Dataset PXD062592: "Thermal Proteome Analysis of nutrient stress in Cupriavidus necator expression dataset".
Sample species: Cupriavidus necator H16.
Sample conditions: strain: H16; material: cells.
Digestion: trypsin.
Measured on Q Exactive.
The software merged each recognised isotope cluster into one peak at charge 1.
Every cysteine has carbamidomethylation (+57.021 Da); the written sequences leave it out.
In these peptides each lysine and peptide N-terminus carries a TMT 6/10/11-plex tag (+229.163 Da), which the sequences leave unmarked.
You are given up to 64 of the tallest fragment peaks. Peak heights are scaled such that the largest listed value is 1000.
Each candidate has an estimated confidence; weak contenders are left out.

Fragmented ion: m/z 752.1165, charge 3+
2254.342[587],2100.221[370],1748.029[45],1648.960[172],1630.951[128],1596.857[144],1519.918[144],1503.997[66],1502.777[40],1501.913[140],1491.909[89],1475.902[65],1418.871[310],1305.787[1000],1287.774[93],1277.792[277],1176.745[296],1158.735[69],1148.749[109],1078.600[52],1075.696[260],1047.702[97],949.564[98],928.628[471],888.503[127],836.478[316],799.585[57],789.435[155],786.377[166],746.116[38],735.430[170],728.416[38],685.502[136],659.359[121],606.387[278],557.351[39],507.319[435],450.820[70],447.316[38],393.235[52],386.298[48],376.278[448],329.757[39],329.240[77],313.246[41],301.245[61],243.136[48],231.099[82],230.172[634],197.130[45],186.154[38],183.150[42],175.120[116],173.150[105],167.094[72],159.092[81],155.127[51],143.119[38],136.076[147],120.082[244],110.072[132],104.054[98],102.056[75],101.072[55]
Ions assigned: 102.056 -> imm E, 104.054 -> imm M, 120.082 -> imm F, 230.172 -> whole tag, 231.099 -> internal TE, 243.136 -> internal LE, 301.245 -> a1, 329.240 -> b1, 376.278 -> y1, 507.319 -> y2, 606.387 -> y3, 735.430 -> y4, 746.116 -> prec-H2O 3+, 799.585 -> b3, 836.478 -> y5, 928.628 -> b4, 949.564 -> y6, 1047.702 -> a5, 1075.696 -> b5, 1078.600 -> y7, 1148.749 -> a6, 1158.735 -> b6-H2O, 1176.745 -> b6, 1277.792 -> a7, 1287.774 -> b7-H2O, 1305.787 -> b7, 1418.871 -> b8, 1501.913 -> b9-H2O, 1519.918 -> b9, 1630.951 -> b10-H2O, 1648.960 -> b10, 1748.029 -> b11, 2254.342 -> prec
Ranked matches:
  VKLEFTELTEVMK [near certain, 99%]
Elemental formula: C95[13C]12H179N18[15N]3O28S; Calculated monoisotopic mass: 2253.3263 Da; Protein: Aspartate--tRNA(Asp/Asn) ligase (aspS, Q0KEG8); Location: 293-305; Taxon: Cupriavidus necator; Precursor neutral mass: 2253.328 Da; Order not fixed by the main ion series: K2-L3